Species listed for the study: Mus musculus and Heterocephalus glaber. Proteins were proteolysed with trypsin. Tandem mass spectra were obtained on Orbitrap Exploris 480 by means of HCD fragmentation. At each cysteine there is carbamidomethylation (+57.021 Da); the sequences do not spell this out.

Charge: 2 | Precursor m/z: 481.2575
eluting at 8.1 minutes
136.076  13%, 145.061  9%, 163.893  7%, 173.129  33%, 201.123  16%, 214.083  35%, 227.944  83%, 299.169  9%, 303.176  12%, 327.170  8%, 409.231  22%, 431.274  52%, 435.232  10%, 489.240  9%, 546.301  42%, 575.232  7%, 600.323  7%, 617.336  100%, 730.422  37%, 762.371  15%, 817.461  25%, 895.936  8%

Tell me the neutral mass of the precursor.
Taking the proton mass 1.00728 off the m/z and then multiplying by 2 gives 960.500 Da.

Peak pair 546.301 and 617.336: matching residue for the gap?
The separation is 71.035, consistent with alanine (A) at residue mass 71.037.

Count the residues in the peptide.
The peptide has 9 residues.

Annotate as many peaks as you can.
431.274	y3
546.301	y4
617.336	y5
730.422	y6
817.461	y7
409.231	y7^2+
145.061	b2
214.083	b3-H2O
327.170	b4-H2O
173.129	internal SL-CO
201.123	internal SL

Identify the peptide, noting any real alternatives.
GSSLADQRK
Estimated confidence: 99%

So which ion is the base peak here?
The peak at m/z 617.336 is assigned to y5, which represents the last 5 residues (ADQRK), charge 1+.